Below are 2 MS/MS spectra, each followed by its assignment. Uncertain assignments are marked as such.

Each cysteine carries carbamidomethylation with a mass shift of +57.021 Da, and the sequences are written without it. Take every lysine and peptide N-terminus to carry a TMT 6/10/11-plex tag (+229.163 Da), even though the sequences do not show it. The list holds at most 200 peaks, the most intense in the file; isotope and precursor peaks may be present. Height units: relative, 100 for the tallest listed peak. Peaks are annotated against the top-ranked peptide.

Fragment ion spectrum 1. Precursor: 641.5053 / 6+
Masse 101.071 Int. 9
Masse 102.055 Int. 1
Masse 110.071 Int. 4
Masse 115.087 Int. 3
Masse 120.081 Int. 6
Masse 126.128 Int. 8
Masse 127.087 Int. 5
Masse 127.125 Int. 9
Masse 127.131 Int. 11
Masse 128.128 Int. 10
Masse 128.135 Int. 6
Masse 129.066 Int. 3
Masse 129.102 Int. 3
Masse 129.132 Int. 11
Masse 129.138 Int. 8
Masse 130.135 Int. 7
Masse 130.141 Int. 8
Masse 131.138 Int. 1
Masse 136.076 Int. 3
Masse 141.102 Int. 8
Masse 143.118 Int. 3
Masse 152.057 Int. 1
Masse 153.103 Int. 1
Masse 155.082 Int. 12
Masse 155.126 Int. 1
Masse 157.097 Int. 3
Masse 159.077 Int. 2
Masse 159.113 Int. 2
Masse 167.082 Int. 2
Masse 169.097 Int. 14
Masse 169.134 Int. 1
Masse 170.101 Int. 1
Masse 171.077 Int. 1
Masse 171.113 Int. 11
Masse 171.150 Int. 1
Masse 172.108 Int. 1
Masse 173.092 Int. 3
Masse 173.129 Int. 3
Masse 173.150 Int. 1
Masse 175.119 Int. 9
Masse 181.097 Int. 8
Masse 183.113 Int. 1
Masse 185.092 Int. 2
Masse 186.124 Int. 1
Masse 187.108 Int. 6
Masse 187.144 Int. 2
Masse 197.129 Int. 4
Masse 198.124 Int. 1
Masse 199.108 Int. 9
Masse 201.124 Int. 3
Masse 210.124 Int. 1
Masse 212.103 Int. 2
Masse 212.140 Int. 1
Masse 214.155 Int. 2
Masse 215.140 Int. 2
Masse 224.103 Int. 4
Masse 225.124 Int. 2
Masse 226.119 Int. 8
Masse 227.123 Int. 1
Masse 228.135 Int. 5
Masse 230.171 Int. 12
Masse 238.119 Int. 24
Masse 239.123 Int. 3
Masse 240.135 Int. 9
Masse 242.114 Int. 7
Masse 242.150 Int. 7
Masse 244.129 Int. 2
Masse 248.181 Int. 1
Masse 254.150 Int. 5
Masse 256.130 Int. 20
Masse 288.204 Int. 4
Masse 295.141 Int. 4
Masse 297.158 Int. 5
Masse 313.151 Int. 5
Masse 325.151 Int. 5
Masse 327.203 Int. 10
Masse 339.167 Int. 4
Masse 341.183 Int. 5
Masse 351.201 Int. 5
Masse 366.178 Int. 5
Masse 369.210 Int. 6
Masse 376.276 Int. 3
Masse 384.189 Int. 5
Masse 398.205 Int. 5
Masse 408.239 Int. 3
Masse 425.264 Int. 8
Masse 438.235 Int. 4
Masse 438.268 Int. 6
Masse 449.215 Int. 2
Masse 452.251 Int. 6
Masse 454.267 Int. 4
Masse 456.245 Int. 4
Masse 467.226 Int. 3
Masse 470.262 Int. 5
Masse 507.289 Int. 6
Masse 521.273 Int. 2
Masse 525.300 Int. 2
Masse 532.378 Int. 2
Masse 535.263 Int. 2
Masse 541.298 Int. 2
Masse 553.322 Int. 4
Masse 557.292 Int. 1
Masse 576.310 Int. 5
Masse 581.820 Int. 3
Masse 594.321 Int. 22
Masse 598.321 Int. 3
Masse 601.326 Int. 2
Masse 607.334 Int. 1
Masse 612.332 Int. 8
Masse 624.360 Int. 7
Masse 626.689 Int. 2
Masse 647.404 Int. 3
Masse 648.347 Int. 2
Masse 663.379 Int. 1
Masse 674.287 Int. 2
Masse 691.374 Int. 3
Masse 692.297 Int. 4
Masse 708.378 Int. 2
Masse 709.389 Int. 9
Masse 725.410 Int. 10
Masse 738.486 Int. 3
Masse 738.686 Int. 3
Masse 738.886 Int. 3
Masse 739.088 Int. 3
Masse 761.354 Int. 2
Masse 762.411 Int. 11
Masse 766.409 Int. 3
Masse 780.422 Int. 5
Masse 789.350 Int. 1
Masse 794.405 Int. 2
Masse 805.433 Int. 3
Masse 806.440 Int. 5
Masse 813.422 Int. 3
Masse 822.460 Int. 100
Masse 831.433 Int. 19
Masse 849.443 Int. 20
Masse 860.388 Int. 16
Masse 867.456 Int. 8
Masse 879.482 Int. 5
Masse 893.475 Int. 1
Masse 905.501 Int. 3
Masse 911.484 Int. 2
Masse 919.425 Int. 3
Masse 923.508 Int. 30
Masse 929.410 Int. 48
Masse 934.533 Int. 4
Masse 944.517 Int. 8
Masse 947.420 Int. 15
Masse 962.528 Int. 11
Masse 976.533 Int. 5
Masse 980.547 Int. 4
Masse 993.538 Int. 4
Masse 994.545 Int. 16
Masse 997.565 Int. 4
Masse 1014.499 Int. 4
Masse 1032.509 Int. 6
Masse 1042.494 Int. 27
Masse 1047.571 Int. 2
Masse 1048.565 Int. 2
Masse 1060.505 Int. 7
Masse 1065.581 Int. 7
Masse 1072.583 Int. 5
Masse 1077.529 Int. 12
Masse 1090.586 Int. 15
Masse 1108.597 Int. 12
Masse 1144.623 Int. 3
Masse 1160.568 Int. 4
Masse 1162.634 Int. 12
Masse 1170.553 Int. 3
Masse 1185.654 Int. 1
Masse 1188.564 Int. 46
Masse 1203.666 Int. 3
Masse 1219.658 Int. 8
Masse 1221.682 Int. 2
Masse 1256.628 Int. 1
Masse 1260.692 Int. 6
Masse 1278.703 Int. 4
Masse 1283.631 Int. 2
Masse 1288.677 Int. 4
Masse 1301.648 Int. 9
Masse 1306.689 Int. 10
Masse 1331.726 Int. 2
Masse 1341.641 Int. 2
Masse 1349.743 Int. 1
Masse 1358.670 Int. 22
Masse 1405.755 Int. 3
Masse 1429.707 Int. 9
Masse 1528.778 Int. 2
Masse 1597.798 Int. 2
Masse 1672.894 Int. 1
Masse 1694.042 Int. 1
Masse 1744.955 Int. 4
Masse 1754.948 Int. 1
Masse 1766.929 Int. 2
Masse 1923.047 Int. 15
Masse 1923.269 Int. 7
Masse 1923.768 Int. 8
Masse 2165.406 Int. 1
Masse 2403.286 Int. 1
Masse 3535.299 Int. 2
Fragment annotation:
175.119	y1 +R
288.204	y2 +L
425.264	y3 +H
553.322	y4 +Q
624.360	y5 +A
725.410	y6 +T
822.460	y7 +P
923.508	y8 +T
994.545	y9 +A
1065.581	y10 +A
1162.634	y11 +P
581.820	y11^2
1219.658	y12 +G
1306.689	y13 +S
1405.755	y14 +V
438.268	b2 +AH
692.297	b4 +S[+79.9663]S
789.350	b5 +P
860.388	b6 +A
947.420	b7 +S
1060.505	b8 +L
1188.564	b9 +Q
1301.648	b10 +L
1358.670	b11 +G
1429.707	b12 +A
1528.778	b13 +V
408.239	y3-NH3
607.334	y5-NH3
708.378	y6-NH3
805.433	y7-NH3
905.501	y8-H2O
976.533	y9-H2O
1047.571	y10-H2O
1048.565	y10-NH3
1144.623	y11-H2O
601.326	y12-H2O^2
1288.677	y13-H2O
507.289	b3-H3PO4
254.150	b3-H3PO4^2
594.321	b4-H3PO4
674.287	b4-H2O
691.374	b5-H3PO4
762.411	b6-H3PO4
849.443	b7-H3PO4
929.410	b7-H2O
962.528	b8-H3PO4
1042.494	b8-H2O
1090.586	b9-H3PO4
1170.553	b9-H2O
1203.666	b10-H3PO4
1283.631	b10-H2O
1260.692	b11-H3PO4
1341.641	b11-NH3
1331.726	b12-H3PO4
1597.798	b14-H2O
761.354	a5
919.425	a7
1032.509	a8
1160.568	a9
127.087	internal PG-CO
129.066	internal GA
129.102	internal GV-CO
141.102	internal PA-CO
143.118	internal LG-CO
155.082	internal PG
157.097	internal GV
159.077	internal AS
159.113	internal VS-CO
167.082	internal SP-H2O
169.097	internal PA
171.113	internal LG
173.092	internal AT
173.129	internal SL-CO
181.097	internal TP-H2O
183.113	internal SL-H2O
185.092	internal SP
187.108	internal VS
187.144	internal TL-CO
197.129	internal TL-H2O
199.108	internal TP
201.124	internal SL
214.155	internal LQ-CO
215.140	internal TL
224.103	internal SPG-H2O
226.119	internal GPA
228.135	internal GAV
238.119	internal SPA-H2O
240.135	internal PAA
242.114	internal SPG
242.150	internal LQ
244.129	internal VSG
256.130	internal SPA
297.158	internal GPAA
313.151	internal SGPA
341.183	internal VSPG
398.205	internal PTAQ
438.235	internal PAATP
454.267	internal PTGVV
470.262	internal PGTLT
535.263	internal PTAQH
541.298	internal PTGVVS
648.347	internal PTAQHL
101.071	immonium Q
110.071	immonium H
230.171	whole tag
126.128	reporter ion
127.125	reporter ion
127.131	reporter ion
128.128	reporter ion
128.135	reporter ion
129.132	reporter ion
129.138	reporter ion
130.135	reporter ion
130.141	reporter ion
131.138	reporter ion
170.101	internal PA M+1
227.123	internal GPA M+1
239.123	internal SPA-H2O M+1
Suggested sequence: AHS[+79.9663]SPASLQLGAVSPGTLTPTGVVSGPAATPTAQHLR
Reliability: 70%
Alternative assignments: AHSS[+79.9663]PASLQLGAVSPGTLTPTGVVSGPAATPTAQHLR 30%
From protein: Transcriptional coactivator YAP1 (YAP1, P46937)

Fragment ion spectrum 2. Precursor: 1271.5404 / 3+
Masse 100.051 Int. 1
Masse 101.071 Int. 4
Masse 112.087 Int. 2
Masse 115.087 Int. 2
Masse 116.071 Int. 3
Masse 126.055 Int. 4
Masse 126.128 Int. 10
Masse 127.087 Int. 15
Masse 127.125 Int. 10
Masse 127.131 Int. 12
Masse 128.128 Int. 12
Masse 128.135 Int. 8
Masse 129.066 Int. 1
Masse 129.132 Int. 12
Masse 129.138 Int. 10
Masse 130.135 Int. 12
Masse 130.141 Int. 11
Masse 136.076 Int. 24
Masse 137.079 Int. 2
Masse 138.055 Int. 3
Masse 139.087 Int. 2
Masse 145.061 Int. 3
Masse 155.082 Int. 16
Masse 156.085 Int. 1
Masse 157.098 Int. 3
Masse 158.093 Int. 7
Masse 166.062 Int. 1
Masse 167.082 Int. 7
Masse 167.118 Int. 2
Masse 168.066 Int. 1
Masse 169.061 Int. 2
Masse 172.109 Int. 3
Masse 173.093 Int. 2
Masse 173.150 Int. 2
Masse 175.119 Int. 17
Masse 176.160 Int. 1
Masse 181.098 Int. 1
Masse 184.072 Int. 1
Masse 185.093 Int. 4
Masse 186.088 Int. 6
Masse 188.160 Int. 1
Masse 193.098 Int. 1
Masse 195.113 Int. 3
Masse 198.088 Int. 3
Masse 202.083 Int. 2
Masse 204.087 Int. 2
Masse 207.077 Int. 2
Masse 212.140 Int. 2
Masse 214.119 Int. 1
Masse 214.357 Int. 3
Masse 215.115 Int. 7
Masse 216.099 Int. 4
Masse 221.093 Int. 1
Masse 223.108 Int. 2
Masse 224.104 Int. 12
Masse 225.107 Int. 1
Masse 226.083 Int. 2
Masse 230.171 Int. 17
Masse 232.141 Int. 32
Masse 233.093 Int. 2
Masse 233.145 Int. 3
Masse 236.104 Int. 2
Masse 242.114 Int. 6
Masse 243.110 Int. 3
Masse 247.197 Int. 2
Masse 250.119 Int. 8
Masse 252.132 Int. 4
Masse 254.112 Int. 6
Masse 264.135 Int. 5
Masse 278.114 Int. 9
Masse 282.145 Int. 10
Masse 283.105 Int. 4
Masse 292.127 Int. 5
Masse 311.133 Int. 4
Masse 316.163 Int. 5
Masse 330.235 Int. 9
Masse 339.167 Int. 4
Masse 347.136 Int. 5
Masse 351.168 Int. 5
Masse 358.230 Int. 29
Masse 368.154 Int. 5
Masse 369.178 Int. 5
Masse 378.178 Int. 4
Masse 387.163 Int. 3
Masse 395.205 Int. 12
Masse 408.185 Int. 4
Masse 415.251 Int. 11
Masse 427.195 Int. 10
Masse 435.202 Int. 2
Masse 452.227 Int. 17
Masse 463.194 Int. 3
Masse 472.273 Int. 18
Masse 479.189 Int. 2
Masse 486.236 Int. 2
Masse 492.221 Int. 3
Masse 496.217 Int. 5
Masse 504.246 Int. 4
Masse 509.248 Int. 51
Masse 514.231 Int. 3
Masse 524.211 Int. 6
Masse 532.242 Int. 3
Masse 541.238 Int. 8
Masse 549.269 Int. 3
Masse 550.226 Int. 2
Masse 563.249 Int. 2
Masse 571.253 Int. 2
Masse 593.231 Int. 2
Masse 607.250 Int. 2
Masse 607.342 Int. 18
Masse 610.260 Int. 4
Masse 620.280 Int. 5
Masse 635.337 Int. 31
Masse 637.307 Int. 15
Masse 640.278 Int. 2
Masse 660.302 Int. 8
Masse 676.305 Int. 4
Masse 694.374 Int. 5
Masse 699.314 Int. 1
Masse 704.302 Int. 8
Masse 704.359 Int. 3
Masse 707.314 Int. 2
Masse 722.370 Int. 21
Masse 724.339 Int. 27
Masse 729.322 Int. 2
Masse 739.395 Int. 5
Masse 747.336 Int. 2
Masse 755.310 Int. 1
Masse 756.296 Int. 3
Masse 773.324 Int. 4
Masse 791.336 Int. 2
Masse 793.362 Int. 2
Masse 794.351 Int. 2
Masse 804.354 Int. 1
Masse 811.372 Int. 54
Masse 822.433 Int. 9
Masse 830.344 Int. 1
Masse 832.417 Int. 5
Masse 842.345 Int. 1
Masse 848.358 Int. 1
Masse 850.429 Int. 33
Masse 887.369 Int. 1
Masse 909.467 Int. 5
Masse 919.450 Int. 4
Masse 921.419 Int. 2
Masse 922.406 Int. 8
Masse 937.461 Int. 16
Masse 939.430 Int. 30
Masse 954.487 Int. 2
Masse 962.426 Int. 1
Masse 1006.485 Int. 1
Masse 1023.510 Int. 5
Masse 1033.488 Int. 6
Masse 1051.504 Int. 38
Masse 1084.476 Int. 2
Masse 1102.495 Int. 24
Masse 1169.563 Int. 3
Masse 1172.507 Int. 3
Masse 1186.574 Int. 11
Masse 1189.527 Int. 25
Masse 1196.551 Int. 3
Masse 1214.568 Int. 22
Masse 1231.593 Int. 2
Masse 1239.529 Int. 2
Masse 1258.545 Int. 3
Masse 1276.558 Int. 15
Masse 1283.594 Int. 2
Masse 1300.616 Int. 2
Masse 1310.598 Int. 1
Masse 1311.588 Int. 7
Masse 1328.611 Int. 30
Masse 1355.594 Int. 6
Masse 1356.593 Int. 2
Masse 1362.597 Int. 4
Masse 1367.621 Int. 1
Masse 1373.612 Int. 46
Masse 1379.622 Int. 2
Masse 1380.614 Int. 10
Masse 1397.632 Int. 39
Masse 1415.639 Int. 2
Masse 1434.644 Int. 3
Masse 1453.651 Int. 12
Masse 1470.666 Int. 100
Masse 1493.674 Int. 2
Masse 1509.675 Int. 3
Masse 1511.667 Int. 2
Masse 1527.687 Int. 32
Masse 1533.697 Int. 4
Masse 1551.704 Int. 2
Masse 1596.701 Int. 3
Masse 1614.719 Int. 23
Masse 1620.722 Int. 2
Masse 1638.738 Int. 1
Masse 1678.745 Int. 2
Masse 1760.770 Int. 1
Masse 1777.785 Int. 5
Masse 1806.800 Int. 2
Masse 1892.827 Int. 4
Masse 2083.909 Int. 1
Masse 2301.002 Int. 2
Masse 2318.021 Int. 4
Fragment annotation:
175.119	y1 +R
232.141	y2 +G
395.205	y3 +Y
452.227	y4 +G
509.248	y5 +G
637.307	y6 +Q
724.339	y7 +S
811.372	y8 +S
939.430	y9 +Q
1102.495	y10 +Y
1189.527	y11 +S
1276.558	y12 +S
1373.612	y13 +P
1470.666	y14 +P
1527.687	y15 +G
1614.719	y16 +S
1777.785	y17 +Y
2318.021	y23
358.230	b1 +Q
415.251	b2 +G
472.273	b3 +G
635.337	b4 +Y
722.370	b5 +S
850.429	b6 +Q
937.461	b7 +S
1051.504	b8 +N
1214.568	b9 +Y
1328.611	b10 +N
158.093	y1-NH3
215.115	y2-NH3
378.178	y3-NH3
435.202	y4-NH3
492.221	y5-NH3
620.280	y6-NH3
707.314	y7-NH3
793.362	y8-H2O
794.351	y8-NH3
921.419	y9-H2O
922.406	y9-NH3
1084.476	y10-H2O
1172.507	y11-NH3
1258.545	y12-H2O
1355.594	y13-H2O
1453.651	y14-NH3
1509.675	y15-H2O
1596.701	y16-H2O
1760.770	y17-NH3
2301.002	y23-NH3
704.359	b5-H2O
832.417	b6-H2O
919.450	b7-H2O
1033.488	b8-H2O
1196.551	b9-H2O
1310.598	b10-H2O
1311.588	b10-NH3
1397.632	b11-H3PO4
1551.704	b13-H3PO4
1638.738	b14-H3PO4
330.235	a1
607.342	a4
694.374	a5
822.433	a6
909.467	a7
1023.510	a8
1186.574	a9
1300.616	a10
127.087	internal PG-CO
145.061	internal GS
155.082	internal PG
157.098	internal PS-CO
167.082	internal PS-H2O
167.118	internal PP-CO
184.072	internal SN-H2O
185.093	internal PS
186.088	internal GQ
193.098	internal GY-CO
195.113	internal PP
198.088	internal SQ-H2O
202.083	internal SN
216.099	internal SQ
221.093	internal GY
224.104	internal PGS-H2O
242.114	internal PGS
243.110	internal QN
250.119	internal NY-CO
264.135	internal PPS-H2O
278.114	internal NY
282.145	internal PPS
339.167	internal SGPP
369.178	internal PPSS
387.163	internal SGQN
427.195	internal PGSGQ
463.194	internal GQNY
479.189	internal SNYN
532.242	internal PPSSY
541.238	internal PGSGQN
563.249	internal PSSYQ
660.302	internal PPSSYQ
101.071	immonium Q
112.087	immonium R-NH3
136.076	immonium Y
230.171	whole tag
126.128	reporter ion
127.125	reporter ion
127.131	reporter ion
128.128	reporter ion
128.135	reporter ion
129.132	reporter ion
129.138	reporter ion
130.135	reporter ion
130.141	reporter ion
137.079	immonium Y M+1
156.085	internal PG M+1
225.107	internal PGS-H2O M+1
233.145	y2 M+1
1356.593	y13-H2O M+1
Suggested sequence: QGGYSQSNYNS[+79.9663]PGSGQNYSGPPSSYQSSQGGYGR
Reliability: 95%
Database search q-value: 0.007
From protein: Interleukin enhancer-binding factor 3 (ILF3, Q12906)
Residues the ladder does not order: P12-N17

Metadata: Derived from Homo sapiens. The protein sample was treated with trypsin for digestion. Spectra were acquired on Q Exactive HF-X. These are deconvoluted peaks, so an ion of higher charge, the precursor included, can appear at its 1+ m/z.